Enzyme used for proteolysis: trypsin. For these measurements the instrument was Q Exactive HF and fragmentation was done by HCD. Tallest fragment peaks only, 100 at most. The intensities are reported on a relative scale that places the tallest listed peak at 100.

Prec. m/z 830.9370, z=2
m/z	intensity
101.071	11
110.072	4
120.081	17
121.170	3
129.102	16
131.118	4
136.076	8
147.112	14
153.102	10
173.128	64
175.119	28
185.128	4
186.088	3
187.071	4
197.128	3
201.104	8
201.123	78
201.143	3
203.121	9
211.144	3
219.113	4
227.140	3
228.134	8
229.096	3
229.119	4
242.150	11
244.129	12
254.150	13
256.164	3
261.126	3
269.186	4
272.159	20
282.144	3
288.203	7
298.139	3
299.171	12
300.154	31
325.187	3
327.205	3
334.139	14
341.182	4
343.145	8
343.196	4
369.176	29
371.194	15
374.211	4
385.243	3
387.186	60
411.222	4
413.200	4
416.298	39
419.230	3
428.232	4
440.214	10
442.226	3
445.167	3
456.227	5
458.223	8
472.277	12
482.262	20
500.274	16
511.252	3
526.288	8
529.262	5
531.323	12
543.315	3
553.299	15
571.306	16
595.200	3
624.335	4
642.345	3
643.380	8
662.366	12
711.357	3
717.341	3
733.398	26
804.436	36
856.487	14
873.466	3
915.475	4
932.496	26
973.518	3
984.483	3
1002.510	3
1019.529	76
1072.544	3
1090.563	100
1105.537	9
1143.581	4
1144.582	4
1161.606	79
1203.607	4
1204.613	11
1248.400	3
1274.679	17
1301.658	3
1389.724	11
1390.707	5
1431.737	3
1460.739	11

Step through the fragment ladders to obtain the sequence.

The precursor m/z of 830.9370 at charge 2+ translates to a neutral mass of 1659.859 Da.

y ladder as read from the C-terminus, with water plus a proton (19.018) as the base:
y1 175.119: +156.101 = R
y2 288.203: +113.084 = L/I
y3 416.298: +128.095 = K
y4 531.323: +115.025 = D
y5 662.366: +131.043 = M
y6 733.398: +71.032 = A
y7 804.436: +71.038 = A
y8 932.496: +128.060 = Q
y9 1019.529: +87.033 = S
y10 1090.563: +71.034 = A
y11 1161.606: +71.043 = A
y12 1274.679: +113.073 = L/I
y13 1389.724: +115.045 = D
Interval from the last y ion to the full peptide (MH+): 271.14 = maybe D + R; order not shown

b series, read from the N-terminus, beginning at a proton (1.007):
b2 201.123: +200.116 = maybe L/I + S, or T + V; order not shown
b3 272.159: +71.036 = A
b4 387.186: +115.027 = D
b5 500.274: +113.088 = L/I
b6 571.306: +71.032 = A
b7 642.345: +71.039 = A

The steps fix (200.116 Da)ADLAASQAAMDKLR, where a mass stands for residues that they leave open. Any L could be I.

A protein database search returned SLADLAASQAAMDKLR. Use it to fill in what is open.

200.116: SL, 200.116 by calculation
Calculated mass 1659.861 Da; observed 1659.859 Da.

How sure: firm
Fragment ions:
  175.119 y1
  288.203 y2
  416.298 y3
  531.323 y4
  662.366 y5
  733.398 y6
  804.436 y7
  932.496 y8
  1019.529 y9
  1090.563 y10
  1161.606 y11
  1274.679 y12
  1389.724 y13
  1460.739 y14
  201.123 b2
  272.159 b3
  387.186 b4
  500.274 b5
  571.306 b6
  642.345 b7
  915.475 y8-NH3
  1002.510 y9-NH3
  1072.544 y10-H2O
  1143.581 y11-H2O
  1144.582 y11-NH3
  254.150 b3-H2O
  369.176 b4-H2O
  482.262 b5-H2O
  553.299 b6-H2O
  624.335 b7-H2O
  711.357 b8-H2O
  173.128 a2
  472.277 a5
  543.315 a6
  185.128 LA internal
  187.071 AD internal
  229.119 DL internal
  244.129 DK internal
  256.164 LAA internal
  300.154 LAD internal
  343.196 LAAS internal
  371.194 ADLA internal
  101.071 imm Q